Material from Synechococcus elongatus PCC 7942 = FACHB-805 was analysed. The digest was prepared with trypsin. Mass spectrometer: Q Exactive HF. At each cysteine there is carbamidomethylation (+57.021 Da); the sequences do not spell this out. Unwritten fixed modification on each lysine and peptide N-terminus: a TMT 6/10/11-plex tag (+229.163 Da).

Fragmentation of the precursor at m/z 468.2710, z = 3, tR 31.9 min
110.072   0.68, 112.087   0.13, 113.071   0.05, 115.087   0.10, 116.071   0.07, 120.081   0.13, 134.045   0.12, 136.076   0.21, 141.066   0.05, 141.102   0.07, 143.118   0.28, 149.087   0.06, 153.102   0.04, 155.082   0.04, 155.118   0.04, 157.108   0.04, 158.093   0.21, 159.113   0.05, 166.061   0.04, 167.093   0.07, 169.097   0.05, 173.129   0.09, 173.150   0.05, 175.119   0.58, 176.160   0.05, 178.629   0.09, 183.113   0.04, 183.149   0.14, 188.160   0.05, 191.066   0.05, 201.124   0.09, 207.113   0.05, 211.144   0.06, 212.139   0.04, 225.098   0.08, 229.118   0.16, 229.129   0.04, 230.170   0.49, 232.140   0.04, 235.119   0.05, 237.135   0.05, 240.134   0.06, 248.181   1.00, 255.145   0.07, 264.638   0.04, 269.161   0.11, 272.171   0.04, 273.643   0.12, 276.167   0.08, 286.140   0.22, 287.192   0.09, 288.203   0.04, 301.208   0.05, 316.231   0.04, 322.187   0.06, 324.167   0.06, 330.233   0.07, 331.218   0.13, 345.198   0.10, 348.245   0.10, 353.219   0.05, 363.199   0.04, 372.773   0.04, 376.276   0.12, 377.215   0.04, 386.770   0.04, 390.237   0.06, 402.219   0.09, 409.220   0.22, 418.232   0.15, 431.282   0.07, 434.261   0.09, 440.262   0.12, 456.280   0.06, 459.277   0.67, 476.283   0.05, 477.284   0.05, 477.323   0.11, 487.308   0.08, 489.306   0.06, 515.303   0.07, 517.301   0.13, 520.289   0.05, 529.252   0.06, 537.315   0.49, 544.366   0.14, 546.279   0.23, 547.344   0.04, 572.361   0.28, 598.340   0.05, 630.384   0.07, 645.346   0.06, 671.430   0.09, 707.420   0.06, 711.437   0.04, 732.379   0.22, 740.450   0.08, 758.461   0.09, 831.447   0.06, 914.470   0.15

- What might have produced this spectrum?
  1. TQIVSVHSFR: 0.99

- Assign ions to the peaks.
  m/z 110.07: imm H
m/z 112.09: imm R-NH3
m/z 120.08: imm F
m/z 157.11: y1-H2O
m/z 158.09: y1-NH3
m/z 175.12: y1
m/z 230.17: whole tag
m/z 264.64: y4-H2O 2+
m/z 273.64: y4 2+
m/z 322.19: y2
m/z 324.17: SVH internal
m/z 331.22: b1
m/z 409.22: y3
m/z 431.28: a2
m/z 459.28: b2
m/z 529.25: y4-NH3
m/z 544.37: a3
m/z 546.28: y4
m/z 572.36: b3
m/z 645.35: y5
m/z 671.43: b4
m/z 732.38: y6
m/z 740.45: b5-H2O
m/z 758.46: b5
m/z 831.45: y7

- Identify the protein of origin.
  Probable cell division inhibitor MinD (Synpcc7942_0220, Q31RR7), residues 2 to 11.

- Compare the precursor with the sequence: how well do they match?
  Error -1.4 ppm vs. calculated m/z 468.2717.

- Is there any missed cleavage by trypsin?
  Missed sites: 0.

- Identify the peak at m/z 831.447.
  What appears at m/z 831.447 is y7, namely the last 7 residues (VSVHSFR), charge 1+.